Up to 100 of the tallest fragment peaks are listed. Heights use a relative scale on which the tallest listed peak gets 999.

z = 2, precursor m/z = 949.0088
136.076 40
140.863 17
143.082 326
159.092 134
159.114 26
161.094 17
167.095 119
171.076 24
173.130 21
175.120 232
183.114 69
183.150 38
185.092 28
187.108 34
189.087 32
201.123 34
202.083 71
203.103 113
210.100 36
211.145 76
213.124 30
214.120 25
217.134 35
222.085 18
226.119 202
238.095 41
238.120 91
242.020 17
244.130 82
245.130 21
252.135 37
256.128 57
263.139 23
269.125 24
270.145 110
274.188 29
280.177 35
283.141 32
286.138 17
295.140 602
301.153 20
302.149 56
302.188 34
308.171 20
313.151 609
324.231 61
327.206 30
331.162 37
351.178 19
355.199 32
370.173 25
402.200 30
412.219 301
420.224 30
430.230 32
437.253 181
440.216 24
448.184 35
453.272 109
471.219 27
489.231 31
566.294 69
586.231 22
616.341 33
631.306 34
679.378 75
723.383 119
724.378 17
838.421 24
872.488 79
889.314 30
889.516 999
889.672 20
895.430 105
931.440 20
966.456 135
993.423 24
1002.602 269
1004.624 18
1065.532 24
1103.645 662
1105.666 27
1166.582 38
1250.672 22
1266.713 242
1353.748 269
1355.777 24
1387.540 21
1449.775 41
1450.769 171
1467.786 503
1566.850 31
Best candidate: [+43.0058]-VTSVNSYTLPILEYVR
Posterior probability: 90%
Molecular formula: C86H137N21O27; Calculated mass: 1895.9993 Da; Error: +2.0 ppm; Matched intensity: 69%; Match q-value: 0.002; Measured neutral mass: 1896.003 Da; Residues the ladder does not order: P10-I11
Matched peaks:
889.516  y7+
1103.645  y9+
313.151  b3-H2O+
1467.786  y12+
143.082  b1+
412.219  b4-H2O+
1002.602  y8+
1353.748  y11+
1266.713  y10+
175.120  y1+
226.119  b2-H2O+
437.253  y3+
1450.769  y12-NH3+
453.272  int. PILE
244.130  b2+
872.488  y7-NH3+
211.145  int. LP
679.378  y5+
202.083  int. NS
566.294  y4+
324.231  int. LPI
1449.775  y12-H2O+
136.076  Imm-Y
183.150  int. LP-CO
331.162  b3+
187.108  int. SV
631.306  b6+
283.141  int. SVN-H2O
189.087  int. TS
430.230  b4+
1566.850  y13+
420.224  y3-NH3+
402.200  int. TSVN
274.188  y2+
159.114  int. SV-CO
214.120  int. VN
171.076  int. TS-H2O
263.139  int. YV
301.153  int. SVN
161.094  int. TS-CO

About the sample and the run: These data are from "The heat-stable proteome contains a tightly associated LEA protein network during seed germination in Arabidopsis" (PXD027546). The material is from Arabidopsis thaliana. The sample: strain: Col-0; genotype: wild type; extract: heat-stable protein fraction. The protease here was trypsin. Mass spectrometer: Q Exactive HF. Fragmentation method: HCD.